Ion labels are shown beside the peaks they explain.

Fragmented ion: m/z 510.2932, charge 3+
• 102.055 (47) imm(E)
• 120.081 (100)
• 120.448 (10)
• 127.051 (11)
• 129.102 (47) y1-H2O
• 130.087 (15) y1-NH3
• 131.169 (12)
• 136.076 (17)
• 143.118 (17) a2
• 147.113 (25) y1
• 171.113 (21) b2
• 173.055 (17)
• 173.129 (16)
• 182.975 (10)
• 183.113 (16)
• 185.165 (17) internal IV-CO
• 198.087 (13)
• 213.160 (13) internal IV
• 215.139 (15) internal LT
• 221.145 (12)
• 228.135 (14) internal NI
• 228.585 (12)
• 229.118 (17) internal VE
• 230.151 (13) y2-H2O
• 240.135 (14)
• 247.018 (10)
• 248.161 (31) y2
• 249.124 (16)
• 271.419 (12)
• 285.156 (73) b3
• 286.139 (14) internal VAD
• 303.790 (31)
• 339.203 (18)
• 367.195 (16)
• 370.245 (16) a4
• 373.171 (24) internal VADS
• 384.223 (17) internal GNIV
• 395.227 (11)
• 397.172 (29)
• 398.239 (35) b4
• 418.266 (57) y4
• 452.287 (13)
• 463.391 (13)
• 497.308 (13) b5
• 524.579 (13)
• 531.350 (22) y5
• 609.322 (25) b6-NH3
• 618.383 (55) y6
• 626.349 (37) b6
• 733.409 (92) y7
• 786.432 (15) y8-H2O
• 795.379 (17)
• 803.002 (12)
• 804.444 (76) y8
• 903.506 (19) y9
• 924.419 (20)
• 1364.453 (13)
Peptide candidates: {"LGNIVEVADSLGLTK": "very strong, 99%"}
Elemental formula: C67H117N17O23; Explained intensity: 64%; Bonds covered: 12 of 14; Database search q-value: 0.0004; From protein: LOW QUALITY PROTEIN: transforming growth factor-beta-induced protein ig-h3-like (LOC116308386, A0A6P8JA81)

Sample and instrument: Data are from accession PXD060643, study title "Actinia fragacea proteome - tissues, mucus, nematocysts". The sample was prepared from Actinia fragacea. SDT lysis with sonication (tissues homogenised), FASP with trypsin digestion, C18 desalting; nano-LC-MS/MS on PepMap C18 column, Q Exactive HF, positive mode, data-dependent top-15 acquisition. The sample: extract: SDT buffer protein extract, trypsin digest. For digestion, trypsin was used. MS2 spectra: HCD, acquired on Q Exactive HF.